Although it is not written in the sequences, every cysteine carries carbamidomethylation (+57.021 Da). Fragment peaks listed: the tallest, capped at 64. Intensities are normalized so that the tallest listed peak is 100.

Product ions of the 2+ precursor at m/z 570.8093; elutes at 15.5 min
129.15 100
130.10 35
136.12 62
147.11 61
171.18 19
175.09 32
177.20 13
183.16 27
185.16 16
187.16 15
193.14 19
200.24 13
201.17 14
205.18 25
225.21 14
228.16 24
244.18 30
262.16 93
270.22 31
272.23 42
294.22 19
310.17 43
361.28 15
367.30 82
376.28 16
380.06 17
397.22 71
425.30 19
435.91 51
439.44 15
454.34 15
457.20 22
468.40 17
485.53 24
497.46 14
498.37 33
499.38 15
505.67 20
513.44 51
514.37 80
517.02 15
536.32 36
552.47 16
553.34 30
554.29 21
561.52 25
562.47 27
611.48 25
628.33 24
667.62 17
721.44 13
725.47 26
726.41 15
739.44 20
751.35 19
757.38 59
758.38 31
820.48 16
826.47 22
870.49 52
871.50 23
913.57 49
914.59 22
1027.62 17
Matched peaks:
- y_1 +R, 175.09
- y_2 +S, 262.16
- y_3 +V, 361.28
- y_4 +H, 498.37
- y_5 +L, 611.48
- y_6 +N, 725.47
- y_7 +T, 826.47
- y_8 +S, 913.57
- y_9 +N, 1027.62
- y_9++, 514.37
- b_2 +LN, 228.16
- a_2, 200.24
- y_6 13C, 726.41
- y_8 13C, 914.59
Peptide call: LNSTNLHVSR
Chance of being right: 99%
Chemical formula: C47H81N17O16
Precursor mass error: -0.6 ppm
Intensity explained: 24%
Backbone bonds with an ion: 9 of 9
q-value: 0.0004
From protein: Uncharacterized protein (A0A913WWD4)
Protein positions: 1193-1202
Observed mass: 1139.604 Da

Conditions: Sample source (organism): Exaiptasia diaphana. Sample conditions: material: host tissue fraction (symbionts removed). Digested with trypsin. The spectra come from Orbitrap Fusion Lumos, and fragmentation was by HCD. The fragment scans are low resolution (about ±0.5 m/z).